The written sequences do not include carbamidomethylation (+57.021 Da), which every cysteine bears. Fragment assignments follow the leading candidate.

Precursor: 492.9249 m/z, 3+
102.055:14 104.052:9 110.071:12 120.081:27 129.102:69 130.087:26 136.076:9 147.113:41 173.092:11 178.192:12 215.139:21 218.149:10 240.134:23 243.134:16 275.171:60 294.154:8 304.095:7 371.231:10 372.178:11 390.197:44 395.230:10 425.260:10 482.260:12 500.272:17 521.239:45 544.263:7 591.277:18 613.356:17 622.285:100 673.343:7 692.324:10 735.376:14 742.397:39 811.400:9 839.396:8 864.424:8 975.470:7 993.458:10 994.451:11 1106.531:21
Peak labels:
102.055  imm(E)
104.052  imm(M)
129.102  y1-H2O
130.087  y1-NH3
147.113  y1
215.139  a2
218.149  y2
243.134  b2
275.171  y3
304.095  MDG internal
371.231  b3
372.178  LEE internal
390.197  y4
500.272  EKLE internal
521.239  y5
613.356  b5
622.285  y6
673.343  y12-H2O(2+)
735.376  y7
742.397  b6
864.424  y8
993.458  y9
1106.531  y10
Peptide: LEKLEELTMDGAK - 0.80 / LEKLEEITMDGAK - 0.20
Neutral mass: 1475.753 Da

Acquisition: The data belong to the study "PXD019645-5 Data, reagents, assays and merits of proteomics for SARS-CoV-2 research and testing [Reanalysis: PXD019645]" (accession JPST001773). Digestion enzyme: trypsin. Instrument used: Orbitrap Fusion Lumos.